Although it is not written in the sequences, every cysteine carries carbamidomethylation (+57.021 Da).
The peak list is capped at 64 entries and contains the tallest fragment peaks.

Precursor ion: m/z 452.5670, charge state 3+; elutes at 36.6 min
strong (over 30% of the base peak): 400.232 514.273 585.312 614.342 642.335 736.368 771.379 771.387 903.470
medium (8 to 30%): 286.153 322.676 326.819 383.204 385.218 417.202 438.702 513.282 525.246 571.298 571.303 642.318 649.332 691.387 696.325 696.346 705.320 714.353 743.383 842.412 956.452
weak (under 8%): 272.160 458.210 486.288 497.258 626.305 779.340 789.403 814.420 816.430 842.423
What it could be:
- IRDWAEANPQR (prob. 0.99)
Molecular formula: C58H90N20O18
Theoretical neutral mass: 1354.6742 Da
Cleavages seen: 6 of 10
Stretches of unproven order: I1-D3, P9-R11
Ions assigned:
b4(2+) 286.153
y3-NH3 383.204
b3 385.218
y3 400.232
y4 514.273
b4 571.298
y5 585.312
a5 614.342
b5 642.335
y6-H2O 696.346
y6 714.353
a6 743.383
b6 771.379
a7 814.420
b7 842.412
b8 956.452

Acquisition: Digestion: trypsin. The data come from timsTOF HT.